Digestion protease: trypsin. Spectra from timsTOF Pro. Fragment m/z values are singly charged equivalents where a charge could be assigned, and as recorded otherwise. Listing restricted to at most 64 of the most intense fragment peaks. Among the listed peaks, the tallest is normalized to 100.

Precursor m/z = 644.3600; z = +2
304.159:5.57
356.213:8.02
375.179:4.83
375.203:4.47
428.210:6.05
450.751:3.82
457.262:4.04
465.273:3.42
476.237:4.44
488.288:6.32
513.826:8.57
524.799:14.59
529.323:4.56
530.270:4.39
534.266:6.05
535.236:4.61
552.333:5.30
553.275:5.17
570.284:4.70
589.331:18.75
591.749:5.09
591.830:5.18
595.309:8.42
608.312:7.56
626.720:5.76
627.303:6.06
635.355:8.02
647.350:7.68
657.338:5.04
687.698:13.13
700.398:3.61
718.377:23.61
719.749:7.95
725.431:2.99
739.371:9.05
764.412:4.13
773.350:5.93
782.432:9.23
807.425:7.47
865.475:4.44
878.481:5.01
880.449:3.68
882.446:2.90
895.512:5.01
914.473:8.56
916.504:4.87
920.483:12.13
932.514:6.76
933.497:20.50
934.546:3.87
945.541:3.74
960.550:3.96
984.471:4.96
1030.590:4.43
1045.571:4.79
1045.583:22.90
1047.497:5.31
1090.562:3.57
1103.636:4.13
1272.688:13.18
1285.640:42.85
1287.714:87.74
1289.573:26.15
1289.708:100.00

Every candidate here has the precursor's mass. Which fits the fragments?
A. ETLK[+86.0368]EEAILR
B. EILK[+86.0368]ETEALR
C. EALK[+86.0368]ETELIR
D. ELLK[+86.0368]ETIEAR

Which one? D, ELLK[+86.0368]ETIEAR. Matches (b and y ions) = 1 for A, 6 for B, 1 for C and 8 for D.

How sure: strong, 90%
Labelled peaks: 356.213 [b3] | 375.203 [y3] | 457.262 [b7^2] | 488.288 [y4] | 552.333 [b4-18] | 589.331 [y5] | 635.355 [parent-18^2] | 718.377 [y6] | 782.432 [b6-18] | 895.512 [b7-18] | 932.514 [y7] | 1045.583 [y8] | 1287.714 [parent]